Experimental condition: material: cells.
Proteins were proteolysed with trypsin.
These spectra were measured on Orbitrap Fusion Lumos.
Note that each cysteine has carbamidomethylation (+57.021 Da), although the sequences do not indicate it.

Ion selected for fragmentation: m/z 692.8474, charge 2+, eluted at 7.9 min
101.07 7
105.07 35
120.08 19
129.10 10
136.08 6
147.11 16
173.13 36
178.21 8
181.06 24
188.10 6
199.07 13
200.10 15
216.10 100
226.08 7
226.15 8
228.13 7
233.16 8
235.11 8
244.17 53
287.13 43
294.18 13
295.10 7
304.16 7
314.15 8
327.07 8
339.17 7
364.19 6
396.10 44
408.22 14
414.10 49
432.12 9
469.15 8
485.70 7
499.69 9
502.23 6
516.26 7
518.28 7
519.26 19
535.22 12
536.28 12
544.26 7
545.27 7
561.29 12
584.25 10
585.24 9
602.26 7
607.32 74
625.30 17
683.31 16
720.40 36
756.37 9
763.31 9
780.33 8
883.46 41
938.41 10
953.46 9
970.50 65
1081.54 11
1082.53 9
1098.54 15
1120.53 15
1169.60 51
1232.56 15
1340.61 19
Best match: SQAQSYIAQNFK
Assignment confidence: secure, 99%
Modified residues: none; Theoretical neutral mass: 1383.6783 Da; Error: +1.4 ppm; Share of listed intensity explained: 52%; Backbone bonds with an ion: 10 of 11; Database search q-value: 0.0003; Neutral mass: 1383.680 Da; Order taken from the database: S1-Q2
Fragment ions: [(101.07, "imm Q"), (120.08, "imm F"), (129.10, "y1-18"), (136.08, "imm Y"), (147.11, "y1"), (188.10, "a2"), (199.07, "b2-17"), (200.10, "int. QA"), (216.10, "b2"), (287.13, "b3"), (294.18, "y2"), (364.19, "int. SYI"), (408.22, "y3"), (502.23, "b5"), (519.26, "y4-17"), (536.28, "y4"), (607.32, "y5"), (720.40, "y6"), (883.46, "y7"), (953.46, "y8-17"), (970.50, "y8"), (1081.54, "y9-17"), (1098.54, "y9"), (1169.60, "y10")]